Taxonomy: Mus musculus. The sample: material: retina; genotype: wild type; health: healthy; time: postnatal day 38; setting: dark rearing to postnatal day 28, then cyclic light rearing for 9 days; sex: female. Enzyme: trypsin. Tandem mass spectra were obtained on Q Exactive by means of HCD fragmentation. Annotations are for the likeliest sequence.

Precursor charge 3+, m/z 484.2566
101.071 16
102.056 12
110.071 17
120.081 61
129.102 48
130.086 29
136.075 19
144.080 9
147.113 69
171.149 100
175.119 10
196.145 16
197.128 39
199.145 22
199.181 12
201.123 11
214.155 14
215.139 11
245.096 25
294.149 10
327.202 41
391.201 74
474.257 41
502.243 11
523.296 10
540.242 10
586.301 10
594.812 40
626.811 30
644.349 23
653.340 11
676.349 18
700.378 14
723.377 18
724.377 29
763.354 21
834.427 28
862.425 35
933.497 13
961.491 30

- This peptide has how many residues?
  It contains 12 residues.

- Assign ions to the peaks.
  [(147.113, "y1 +K"), (294.149, "y2 +M[+15.9949]"), (391.201, "y3 +P"), (626.811, "y10++"), (676.349, "y11++ +V"), (199.145, "b2 +VV"), (700.378, "b6"), (961.491, "b8 +FN"), (129.102, "y1-H2O"), (130.086, "y1-NH3"), (327.202, "y3-CH4SO"), (594.812, "y10-CH4SO++"), (644.349, "y11-CH4SO++"), (171.149, "a2"), (933.497, "a8"), (197.128, "int(VP)"), (245.096, "int(PM[+15.9949])"), (502.243, "int(MRVD)"), (120.081, "imm(F)")]

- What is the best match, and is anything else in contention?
  VVMRVDFNVPM[+15.9949]K - confident, 99%